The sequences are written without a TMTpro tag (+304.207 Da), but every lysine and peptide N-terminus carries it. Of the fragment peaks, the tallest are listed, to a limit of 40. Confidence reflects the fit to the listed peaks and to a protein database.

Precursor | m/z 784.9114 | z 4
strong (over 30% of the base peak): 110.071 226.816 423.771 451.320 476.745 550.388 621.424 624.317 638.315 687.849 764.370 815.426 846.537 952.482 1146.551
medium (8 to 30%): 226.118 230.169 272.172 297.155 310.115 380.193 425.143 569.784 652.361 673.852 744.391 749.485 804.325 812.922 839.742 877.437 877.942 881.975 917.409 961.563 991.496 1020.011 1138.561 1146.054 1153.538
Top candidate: FEAYHWHVIHEIDGHDPQAVK
P(correct): 0.99
Mods: only the fixed ones; Chemical formula: C133[13C]14H212N34[15N]4O38; Theoretical neutral mass: 3135.6176 Da; Cleavages seen: 17 of 20; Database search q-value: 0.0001; Order not shown by the fragments: F1-A3, I12-D13
Fragment ions: 110.071 = imm. H | 226.118 = internal PQ | 297.155 = internal PQA | 310.115 = internal DGH | 380.193 = internal IHE | 423.771 = y5^2+ | 425.143 = internal DGHD | 451.320 = y1 | 476.745 = b5^2+ | 550.388 = y2 | 569.784 = b6^2+ | 621.424 = y3 | 638.315 = b7^2+ | 652.361 = b3 | 687.849 = b8^2+ | 744.391 = b9^2+ | 749.485 = y4 | 764.370 = b16^3+ | 812.922 = b10^2+ | 815.426 = b4 | 846.537 = y5 | 877.437 = b11^2+ | 877.942 = b11^2+ iso1 | 881.975 = y13^2+ | 952.482 = b5 | 961.563 = y6 | 991.496 = b13^2+ | 1020.011 = b14^2+ | 1138.561 = b6 | 1146.054 = b16^2+ | 1146.551 = b16^2+ iso1

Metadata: Peptides were produced with trypsin as the protease. The instrument was Orbitrap Fusion Lumos.